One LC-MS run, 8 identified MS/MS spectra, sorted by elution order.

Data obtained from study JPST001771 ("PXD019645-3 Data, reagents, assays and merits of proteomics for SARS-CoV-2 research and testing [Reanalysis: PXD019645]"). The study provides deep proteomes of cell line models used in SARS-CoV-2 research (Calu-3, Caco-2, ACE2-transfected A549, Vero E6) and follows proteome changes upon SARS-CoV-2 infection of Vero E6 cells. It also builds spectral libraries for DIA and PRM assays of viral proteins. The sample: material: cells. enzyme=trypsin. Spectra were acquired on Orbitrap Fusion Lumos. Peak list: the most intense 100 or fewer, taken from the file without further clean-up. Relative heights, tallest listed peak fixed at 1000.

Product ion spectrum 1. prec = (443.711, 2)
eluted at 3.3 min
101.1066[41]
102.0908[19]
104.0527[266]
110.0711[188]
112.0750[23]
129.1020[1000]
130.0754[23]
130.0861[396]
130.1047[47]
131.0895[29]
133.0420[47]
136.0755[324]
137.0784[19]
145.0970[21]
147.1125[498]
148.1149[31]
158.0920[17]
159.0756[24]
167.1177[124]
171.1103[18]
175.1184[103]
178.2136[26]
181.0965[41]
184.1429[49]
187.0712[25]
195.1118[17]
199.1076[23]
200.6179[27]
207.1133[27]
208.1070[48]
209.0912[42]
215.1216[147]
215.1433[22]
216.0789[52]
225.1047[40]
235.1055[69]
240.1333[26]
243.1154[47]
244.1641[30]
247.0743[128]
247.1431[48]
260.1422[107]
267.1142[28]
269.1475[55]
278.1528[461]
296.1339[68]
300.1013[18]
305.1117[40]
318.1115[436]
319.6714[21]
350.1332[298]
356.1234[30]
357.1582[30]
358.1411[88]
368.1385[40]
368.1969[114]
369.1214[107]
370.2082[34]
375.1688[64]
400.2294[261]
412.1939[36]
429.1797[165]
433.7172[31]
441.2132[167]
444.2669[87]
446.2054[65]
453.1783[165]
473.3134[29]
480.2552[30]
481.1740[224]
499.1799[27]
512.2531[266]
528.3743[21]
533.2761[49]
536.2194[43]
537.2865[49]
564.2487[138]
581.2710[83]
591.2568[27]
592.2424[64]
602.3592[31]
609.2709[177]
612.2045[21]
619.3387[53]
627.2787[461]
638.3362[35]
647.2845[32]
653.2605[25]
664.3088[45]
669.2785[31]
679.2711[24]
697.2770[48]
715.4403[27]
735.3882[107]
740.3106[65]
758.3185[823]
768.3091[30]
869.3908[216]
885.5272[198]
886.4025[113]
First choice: KMDAYMK
Posterior probability: 99%
Modified residues: none
Elemental formula: C38H63N9O11S2
Calculated mass: 885.4088 Da
Explained intensity: 66%
Measured neutral mass: 885.407 Da
Peaks accounted for:
y1-H2O	129.1020
y6	758.3185
y1	147.1125
y2	278.1528
y5	627.2787
int. MDA	318.1115
y1-NH3	130.0861
Y immonium	136.0755
int. DAY	350.1332
M immonium	104.0527
y4	512.2531
int. MDAY	481.1740
b5	609.2709
y3	441.2132
b4-NH3	429.1797
int. MD	247.0743
b2	260.1422
b3-NH3	358.1411
a5	581.2710
int. AY	235.1055
b5-H2O^2+	296.1339
b4	446.2054
b6	740.3106
b5-NH3	592.2424
b3	375.1688
b2-NH3	243.1154
y1-H2O isotope	130.1047
a1	101.1066
y1 isotope	148.1149
b3-H2O	357.1582
y1-NH3 isotope	131.0895
int. AY-CO	207.1133
b5-H2O	591.2568
int. DA	187.0712
int. DA-CO	159.0756
Y immonium isotope	137.0784

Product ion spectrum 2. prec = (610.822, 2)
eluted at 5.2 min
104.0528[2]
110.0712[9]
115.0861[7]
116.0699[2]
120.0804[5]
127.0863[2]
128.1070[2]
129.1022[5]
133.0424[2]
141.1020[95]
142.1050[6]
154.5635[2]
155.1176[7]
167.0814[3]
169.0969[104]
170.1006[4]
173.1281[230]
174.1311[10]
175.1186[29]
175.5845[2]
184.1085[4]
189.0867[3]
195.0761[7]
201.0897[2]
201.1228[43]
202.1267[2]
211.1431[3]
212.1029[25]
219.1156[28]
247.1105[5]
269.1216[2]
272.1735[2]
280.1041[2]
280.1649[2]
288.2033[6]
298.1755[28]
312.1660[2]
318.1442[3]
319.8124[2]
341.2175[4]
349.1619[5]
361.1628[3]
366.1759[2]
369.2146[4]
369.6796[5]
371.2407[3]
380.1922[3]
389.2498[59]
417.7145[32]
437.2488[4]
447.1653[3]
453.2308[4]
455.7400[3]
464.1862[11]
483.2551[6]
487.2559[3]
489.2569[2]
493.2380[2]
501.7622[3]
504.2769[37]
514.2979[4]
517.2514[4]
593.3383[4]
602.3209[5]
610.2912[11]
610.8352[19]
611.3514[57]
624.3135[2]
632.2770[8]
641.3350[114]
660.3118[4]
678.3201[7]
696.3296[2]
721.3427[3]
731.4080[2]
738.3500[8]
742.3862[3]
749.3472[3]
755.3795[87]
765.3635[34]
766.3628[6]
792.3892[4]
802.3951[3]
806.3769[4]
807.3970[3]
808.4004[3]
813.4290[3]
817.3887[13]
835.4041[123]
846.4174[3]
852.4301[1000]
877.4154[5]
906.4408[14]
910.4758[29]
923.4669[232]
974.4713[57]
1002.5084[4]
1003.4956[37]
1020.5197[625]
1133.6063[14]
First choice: SLPAPNHDTLR
Posterior probability: 99%
Modified residues: none
Elemental formula: C52H85N17O17
Calculated mass: 1219.6309 Da
Explained intensity: 88%
Measured neutral mass: 1219.629 Da
Peaks accounted for:
y7	852.4301
y9	1020.5197
y8	923.4669
a2	173.1281
y7-NH3	835.4041
y5	641.3350
int. PA	169.0969
int. PA-CO	141.1020
y6	755.3795
y3	389.2498
b2	201.1228
y4	504.2769
y9-NH3	1003.4956
y7-H2O^2+	417.7145
y1	175.1186
b3	298.1755
int. PN	212.1029
y8-NH3	906.4408
y10	1133.6063
int. PNHD	464.1862
a2 isotope	174.1311
H immonium	110.0712
y6-NH3	738.3500
int. PAPNHD	632.2770
int. PNHDTL	678.3201
int. PA-CO isotope	142.1050
y2	288.2033
y6-NH3^2+	369.6796
int. PNH	349.1619
int. PAPNH	517.2514
int. PA isotope	170.1006
a4	341.2175
y9-H2O	1002.5084
b4	369.2146
int. PN-CO	184.1085
y8-H2O^2+	453.2308
y9-H2O^2+	501.7622
y3-H2O	371.2407
int. LP	211.1431
int. PAPN	380.1922
b2 isotope	202.1267
b3-H2O	280.1649
y5-NH3	624.3135
y5-H2O^2+	312.1660

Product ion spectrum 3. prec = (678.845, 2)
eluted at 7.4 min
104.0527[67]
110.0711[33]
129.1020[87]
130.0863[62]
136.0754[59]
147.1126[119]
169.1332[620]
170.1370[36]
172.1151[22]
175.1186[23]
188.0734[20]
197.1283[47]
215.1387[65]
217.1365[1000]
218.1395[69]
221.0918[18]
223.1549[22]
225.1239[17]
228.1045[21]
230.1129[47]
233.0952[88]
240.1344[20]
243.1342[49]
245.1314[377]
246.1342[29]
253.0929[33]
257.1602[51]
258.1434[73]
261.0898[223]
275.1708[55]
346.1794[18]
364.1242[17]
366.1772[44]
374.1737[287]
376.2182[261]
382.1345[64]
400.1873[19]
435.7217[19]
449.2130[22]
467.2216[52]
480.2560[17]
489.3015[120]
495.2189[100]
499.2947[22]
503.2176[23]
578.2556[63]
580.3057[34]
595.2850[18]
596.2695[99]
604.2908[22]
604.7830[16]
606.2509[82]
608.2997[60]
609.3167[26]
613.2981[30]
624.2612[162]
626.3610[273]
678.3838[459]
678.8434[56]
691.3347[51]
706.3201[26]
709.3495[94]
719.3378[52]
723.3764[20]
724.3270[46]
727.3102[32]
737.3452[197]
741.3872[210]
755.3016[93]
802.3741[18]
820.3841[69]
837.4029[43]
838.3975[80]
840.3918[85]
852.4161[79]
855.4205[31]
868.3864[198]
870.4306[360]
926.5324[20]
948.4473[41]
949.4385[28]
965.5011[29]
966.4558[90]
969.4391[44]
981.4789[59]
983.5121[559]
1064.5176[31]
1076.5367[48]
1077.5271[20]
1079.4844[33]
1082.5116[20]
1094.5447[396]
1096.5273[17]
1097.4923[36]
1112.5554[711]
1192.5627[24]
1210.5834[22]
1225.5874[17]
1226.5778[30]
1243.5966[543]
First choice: IMELEDHITQK
Posterior probability: 99%
Modified residues: none
Elemental formula: C58H97N15O20S
Calculated mass: 1355.6755 Da
Explained intensity: 69%
Measured neutral mass: 1355.675 Da
Peaks accounted for:
a2	217.1365
y9	1112.5554
y8	983.5121
y10	1243.5966
y9-H2O	1094.5447
b2	245.1314
y7	870.4306
b3	374.1737
y5	626.3610
y3	376.2182
int. ME	261.0898
y6	741.3872
b7	868.3864
y4	489.3015
y1	147.1126
int. LEDH	495.2189
int. ME-CO	233.0952
y1-H2O	129.1020
a7	840.3918
y7-H2O	852.4161
y2-NH3	258.1434
a2 isotope	218.1395
M immonium	104.0527
int. IT	215.1387
int. EDH	382.1345
y1-NH3	130.0863
precursor^2+	678.8434
y2	275.1708
int. DHIT	467.2216
y2-H2O	257.1602
int. EL	243.1342
int. IT-H2O	197.1283
int. TQ	230.1129
int. DHI	366.1772
int. DH	253.0929
H immonium	110.0711
y10-H2O^2+	613.2981
y10-NH3	1226.5778
b2 isotope	246.1342
y8-H2O	965.5011
b10-H2O	1192.5627
int. MELE	503.2176
b10	1210.5834
b9	1082.5116
y6-H2O	723.3764
y7^2+	435.7217
a3	346.1794
y10-H2O	1225.5874
int. HITQ	480.2560
int. EDH-H2O	364.1242
int. EL-H2O	225.1239

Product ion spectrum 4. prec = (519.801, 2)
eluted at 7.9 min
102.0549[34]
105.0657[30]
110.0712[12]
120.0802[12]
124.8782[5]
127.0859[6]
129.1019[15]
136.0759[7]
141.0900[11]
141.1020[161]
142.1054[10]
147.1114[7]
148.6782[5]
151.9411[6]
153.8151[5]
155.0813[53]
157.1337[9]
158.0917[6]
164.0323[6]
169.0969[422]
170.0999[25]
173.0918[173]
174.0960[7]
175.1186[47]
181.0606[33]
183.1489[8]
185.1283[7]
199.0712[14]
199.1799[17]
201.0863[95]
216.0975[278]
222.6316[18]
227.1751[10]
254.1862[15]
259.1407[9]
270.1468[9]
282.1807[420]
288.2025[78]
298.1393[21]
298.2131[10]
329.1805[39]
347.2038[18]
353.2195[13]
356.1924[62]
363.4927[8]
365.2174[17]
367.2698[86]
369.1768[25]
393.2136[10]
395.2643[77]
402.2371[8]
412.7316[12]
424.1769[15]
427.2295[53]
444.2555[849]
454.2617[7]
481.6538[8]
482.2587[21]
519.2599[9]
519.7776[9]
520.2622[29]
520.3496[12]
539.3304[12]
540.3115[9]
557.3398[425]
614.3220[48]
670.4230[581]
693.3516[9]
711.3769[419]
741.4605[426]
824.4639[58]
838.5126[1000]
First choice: AEPAIIPATR
Posterior probability: 99%
Modified residues: none
Elemental formula: C46H79N13O14
Calculated mass: 1037.5869 Da
Explained intensity: 77%
Measured neutral mass: 1037.587 Da
Peaks accounted for:
y8	838.5126
y4	444.2555
y6	670.4230
y7	741.4605
y5	557.3398
int. PA	169.0969
int. PAI	282.1807
a2	173.0918
int. PA-CO	141.1020
b2	201.0863
int. PAII	395.2643
y4-NH3	427.2295
y1	175.1186
E immonium	102.0549
b4	369.1768
int. PA isotope	170.0999
b5	482.2587
b3	298.1393
y3	347.2038
int. II-CO	199.1799
y5-H2O	539.3304
int. PA-CO isotope	142.1054
int. II	227.1751
int. AII	298.2131
y2-NH3	259.1407
int. AI-CO	157.1337
y5-NH3	540.3115
a3	270.1468
a5	454.2617
a2 isotope	174.0960
int. AI	185.1283
y1-NH3	158.0917

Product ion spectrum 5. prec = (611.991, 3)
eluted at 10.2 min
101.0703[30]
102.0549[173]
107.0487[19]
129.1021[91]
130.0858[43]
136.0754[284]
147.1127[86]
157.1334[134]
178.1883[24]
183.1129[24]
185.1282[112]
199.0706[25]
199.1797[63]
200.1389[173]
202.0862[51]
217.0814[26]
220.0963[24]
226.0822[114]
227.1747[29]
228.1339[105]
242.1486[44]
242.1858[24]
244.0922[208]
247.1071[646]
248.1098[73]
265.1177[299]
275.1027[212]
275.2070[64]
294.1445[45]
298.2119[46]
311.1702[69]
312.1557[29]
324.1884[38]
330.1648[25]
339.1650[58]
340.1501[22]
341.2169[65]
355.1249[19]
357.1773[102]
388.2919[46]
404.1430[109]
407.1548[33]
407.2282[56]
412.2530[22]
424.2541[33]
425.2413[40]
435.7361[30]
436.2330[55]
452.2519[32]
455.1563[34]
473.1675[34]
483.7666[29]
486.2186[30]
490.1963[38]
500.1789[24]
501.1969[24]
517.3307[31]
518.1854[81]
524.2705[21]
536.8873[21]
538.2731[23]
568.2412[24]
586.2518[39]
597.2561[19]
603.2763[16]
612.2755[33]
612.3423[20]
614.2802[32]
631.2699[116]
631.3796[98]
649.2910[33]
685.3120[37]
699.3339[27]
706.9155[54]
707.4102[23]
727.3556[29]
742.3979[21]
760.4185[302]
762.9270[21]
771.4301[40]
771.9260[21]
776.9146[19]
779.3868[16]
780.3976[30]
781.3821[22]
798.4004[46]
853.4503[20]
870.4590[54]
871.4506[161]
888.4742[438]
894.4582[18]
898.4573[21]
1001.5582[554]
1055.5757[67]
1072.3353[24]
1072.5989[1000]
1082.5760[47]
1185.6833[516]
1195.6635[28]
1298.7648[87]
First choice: EYENIIALQENELKK
Posterior probability: 99%
Modified residues: none
Elemental formula: C81H132N20O28
Calculated mass: 1832.9520 Da
Explained intensity: 75%
Measured neutral mass: 1832.951 Da
Peaks accounted for:
y9	1072.5989
y8	1001.5582
y10	1185.6833
y7	888.4742
y6	760.4185
a2	265.1177
Y immonium	136.0754
b2-H2O	275.1027
int. EN	244.0922
int. NI-CO	200.1389
a1	102.0549
y7-NH3	871.4506
int. IA-CO	157.1334
b5-H2O	631.2699
int. EN-H2O	226.0822
int. IA	185.1282
b3-H2O	404.1430
int. NI	228.1339
int. ENI	357.1773
y5	631.3796
y1-H2O	129.1021
y11	1298.7648
y1	147.1127
b4-H2O	518.1854
y9-NH3	1055.5757
int. NII	341.2169
y2	275.2070
int. II-CO	199.1797
int. ENI-H2O	339.1650
y7-NH3^2+	436.2330
y7-H2O	870.4590
y12^2+	706.9155
y3	388.2919
int. IIA	298.2119
int. LQ	242.1486
y1-NH3	130.0858
y13^2+	771.4301
int. YEN	407.1548
y4	517.3307
int. ENEL	486.2186
Q immonium	101.0703
y7-H2O^2+	435.7361
int. II	227.1747
int. QENE	501.1969
int. LK	242.1858
int. NIIA	412.2530
y13^2+ isotope	771.9260

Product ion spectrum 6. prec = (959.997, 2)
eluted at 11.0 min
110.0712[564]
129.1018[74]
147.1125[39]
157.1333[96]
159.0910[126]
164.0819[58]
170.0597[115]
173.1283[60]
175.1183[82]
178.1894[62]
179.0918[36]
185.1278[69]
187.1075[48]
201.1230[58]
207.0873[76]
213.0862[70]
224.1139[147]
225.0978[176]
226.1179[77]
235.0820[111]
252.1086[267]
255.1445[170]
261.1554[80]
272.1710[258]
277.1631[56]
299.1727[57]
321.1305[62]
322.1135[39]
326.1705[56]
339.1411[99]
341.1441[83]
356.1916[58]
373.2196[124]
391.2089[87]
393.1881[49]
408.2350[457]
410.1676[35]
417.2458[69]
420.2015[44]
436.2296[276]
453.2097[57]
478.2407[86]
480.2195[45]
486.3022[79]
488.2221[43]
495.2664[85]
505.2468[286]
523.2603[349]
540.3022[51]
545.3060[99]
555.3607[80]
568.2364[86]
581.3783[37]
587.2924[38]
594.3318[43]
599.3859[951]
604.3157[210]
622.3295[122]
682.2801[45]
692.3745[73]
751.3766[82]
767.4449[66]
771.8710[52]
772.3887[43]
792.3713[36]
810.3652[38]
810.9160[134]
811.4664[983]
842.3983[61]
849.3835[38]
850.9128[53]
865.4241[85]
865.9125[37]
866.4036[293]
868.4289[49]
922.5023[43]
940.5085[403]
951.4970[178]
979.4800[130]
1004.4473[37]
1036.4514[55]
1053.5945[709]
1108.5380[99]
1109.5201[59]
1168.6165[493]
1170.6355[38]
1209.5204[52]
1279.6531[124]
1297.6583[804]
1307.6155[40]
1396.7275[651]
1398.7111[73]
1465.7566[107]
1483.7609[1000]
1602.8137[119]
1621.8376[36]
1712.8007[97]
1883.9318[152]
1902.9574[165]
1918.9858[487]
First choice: ALNHSVEDIEPDLLTPR
Posterior probability: 99%
Modified residues: none
Elemental formula: C83H135N23O29
Calculated mass: 1917.9796 Da
Explained intensity: 78%
Measured neutral mass: 1917.979 Da
Peaks accounted for:
y13	1483.7609
y7	811.4664
y5	599.3859
y11	1297.6583
y9	1053.5945
y12	1396.7275
H immonium	110.0712
y10	1168.6165
precursor	1918.9858
a4	408.2350
y8	940.5085
b5	523.2603
b8	866.4036
b5-H2O	505.2468
b4	436.2296
int. NH	252.1086
y2	272.1710
b6-H2O	604.3157
int. HS	225.0978
y2-NH3	255.1445
int. NH-CO	224.1139
y14^2+	810.9160
b9	979.4800
y11-H2O	1279.6531
y3	373.2196
b6	622.3295
y14-H2O	1602.8137
y13-H2O	1465.7566
int. NHS	339.1411
b10	1108.5380
a2	157.1333
a5	495.2664
y1	175.1183
b7	751.3766
y4	486.3022
int. HS-H2O	207.0873
int. PD	213.0862
b2	185.1278
int. NHS-H2O	321.1305
y3-NH3	356.1916
int. HSVE	453.2097
b3	299.1727
int. PDL	326.1705
int. PDLLT	540.3022
int. SV	187.1075
y8-H2O	922.5023
a6	594.3318
y5-H2O	581.3783

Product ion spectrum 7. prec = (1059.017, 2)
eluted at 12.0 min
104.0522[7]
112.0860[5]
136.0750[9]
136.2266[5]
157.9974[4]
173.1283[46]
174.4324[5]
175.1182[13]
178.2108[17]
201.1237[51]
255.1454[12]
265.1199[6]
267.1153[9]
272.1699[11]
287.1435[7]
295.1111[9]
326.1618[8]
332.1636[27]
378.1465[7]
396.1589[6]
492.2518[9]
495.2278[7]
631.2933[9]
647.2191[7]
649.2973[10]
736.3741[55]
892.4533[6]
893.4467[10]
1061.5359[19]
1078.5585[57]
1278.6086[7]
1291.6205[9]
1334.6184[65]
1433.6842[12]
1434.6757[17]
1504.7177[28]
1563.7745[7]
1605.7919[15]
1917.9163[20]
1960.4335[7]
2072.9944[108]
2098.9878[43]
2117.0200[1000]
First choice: TVMYTAVGSEWRPFGYPR
Posterior probability: 90%
Modified residues: none
Elemental formula: C98H141N25O26S
Calculated mass: 2116.0200 Da
Explained intensity: 84%
Measured neutral mass: 2116.019 Da
Peaks accounted for:
precursor	2117.0200
y11-NH3	1334.6184
y8	1078.5585
y6	736.3741
b2	201.1237
a2	173.1283
y13-NH3	1504.7177
b3	332.1636
y8-NH3	1061.5359
y12-NH3 isotope	1434.6757
y14-NH3	1605.7919
y1	175.1182
y12-NH3	1433.6842
y2-NH3	255.1454
y2	272.1699
y15^2+	893.4467
b6-H2O	649.2973
y4	492.2518
Y immonium	136.0750
M immonium	104.0522
int. MYT-H2O	378.1465
b4	495.2278
int. MYT	396.1589
R-NH3 immonium	112.0860

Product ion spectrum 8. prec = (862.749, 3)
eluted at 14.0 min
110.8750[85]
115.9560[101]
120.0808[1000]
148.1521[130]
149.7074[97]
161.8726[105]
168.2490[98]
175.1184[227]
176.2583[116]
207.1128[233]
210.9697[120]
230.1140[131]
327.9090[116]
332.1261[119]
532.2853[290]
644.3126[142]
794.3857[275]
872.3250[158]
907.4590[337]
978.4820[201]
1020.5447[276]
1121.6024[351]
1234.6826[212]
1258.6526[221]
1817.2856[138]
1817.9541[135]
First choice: FSDSLQEM(ox)INFHTILFDQTQR
Posterior probability: 90%
Modified residues: oxidation on M8
Elemental formula: C114H172N30O37S
Calculated mass: 2585.2220 Da
Explained intensity: 64%
Measured neutral mass: 2585.225 Da
Peaks accounted for:
F immonium	120.0808
y9	1121.6024
y7	907.4590
y4	532.2853
y8	1020.5447
y6	794.3857
a2	207.1128
y1	175.1184
y10	1258.6526
int. QT	230.1140
b3-H2O	332.1261